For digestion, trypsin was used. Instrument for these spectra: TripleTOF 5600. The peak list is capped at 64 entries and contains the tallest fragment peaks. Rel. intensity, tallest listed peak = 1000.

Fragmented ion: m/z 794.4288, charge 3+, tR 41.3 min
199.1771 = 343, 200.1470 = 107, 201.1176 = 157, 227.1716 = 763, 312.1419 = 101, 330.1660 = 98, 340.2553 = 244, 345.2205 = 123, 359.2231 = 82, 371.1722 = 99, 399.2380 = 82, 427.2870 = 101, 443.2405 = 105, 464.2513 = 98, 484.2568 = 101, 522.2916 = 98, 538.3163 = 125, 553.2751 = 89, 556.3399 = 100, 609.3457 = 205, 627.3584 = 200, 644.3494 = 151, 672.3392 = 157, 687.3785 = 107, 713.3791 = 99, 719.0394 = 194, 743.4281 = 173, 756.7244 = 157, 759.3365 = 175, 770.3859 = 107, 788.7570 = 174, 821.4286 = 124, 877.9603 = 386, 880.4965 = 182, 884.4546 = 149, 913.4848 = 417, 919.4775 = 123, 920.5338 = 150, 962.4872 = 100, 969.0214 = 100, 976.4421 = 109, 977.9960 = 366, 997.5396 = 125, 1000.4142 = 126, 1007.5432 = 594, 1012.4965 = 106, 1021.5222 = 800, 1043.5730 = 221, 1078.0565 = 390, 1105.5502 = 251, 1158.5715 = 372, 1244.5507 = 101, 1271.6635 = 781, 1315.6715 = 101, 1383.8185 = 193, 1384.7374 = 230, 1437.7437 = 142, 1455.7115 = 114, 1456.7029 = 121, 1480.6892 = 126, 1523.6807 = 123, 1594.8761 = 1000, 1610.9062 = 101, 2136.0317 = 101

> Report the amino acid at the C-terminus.
R = arginine.

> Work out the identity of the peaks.
y3 345.2205
y6 644.3494
y7 743.4281
y8 880.4965
y9 1043.5730
y9++ 522.2916
y10 1158.5715
y11 1271.6635
y12 1384.7374
y14 1594.8761
y15++ 877.9603
y16++ 913.4848
y17++ 977.9960
y18++ 1021.5222
y19++ 1078.0565
y19+++ 719.0394
y20+++ 756.7244
b2 227.1716
b3 340.2553
b4 427.2870
b5 556.3399
b6 627.3584
b8 884.4546
b9 997.5396
y17-H2O++ 969.0214
y18-H2O++ 1012.4965
b5-H2O 538.3163
b6-H2O 609.3457
a2 199.1771
p-NH3+++ 788.7570
internal LS 201.1176
internal LSE 330.1660
internal C[Carbamidomethyl]PL 371.1722
internal LLSE 443.2405
internal C[Carbamidomethyl]PLI 484.2568

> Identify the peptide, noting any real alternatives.
- LLLSEAC[Carbamidomethyl]PLILDYHVALDVAR, 0.99